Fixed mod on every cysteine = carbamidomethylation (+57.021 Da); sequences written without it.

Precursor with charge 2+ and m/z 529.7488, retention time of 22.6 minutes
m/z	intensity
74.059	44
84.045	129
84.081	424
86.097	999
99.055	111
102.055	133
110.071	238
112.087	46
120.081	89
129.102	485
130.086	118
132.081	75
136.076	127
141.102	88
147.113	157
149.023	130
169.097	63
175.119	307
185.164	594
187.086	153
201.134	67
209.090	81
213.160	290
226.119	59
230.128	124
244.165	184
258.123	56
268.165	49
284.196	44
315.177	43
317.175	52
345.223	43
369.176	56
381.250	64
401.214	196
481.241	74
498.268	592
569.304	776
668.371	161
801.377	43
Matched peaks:
  84.045 imm(E-H2O)
  84.081 imm(K-NH3)
  102.055 imm(E)
  129.102 y1-H2O
  130.086 y1-NH3
  147.113 y1
  230.128 a2
  244.165 y2
  258.123 b2
  801.377 y7
Ranked matches:
1. AWEDQGQPK [fairly confident, 90%]
PTMs: none
Formula: C46H67N13O16
Precursor error: +0.2 ppm
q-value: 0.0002
Precursor neutral mass: 1057.483 Da

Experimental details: In terms of species, the sample is from Schistosoma mansoni. Recorded for this sample: material: male posterior third (back end); time: adult, 45 days after mouse infection; sex: male. The peptides result from digestion with trypsin.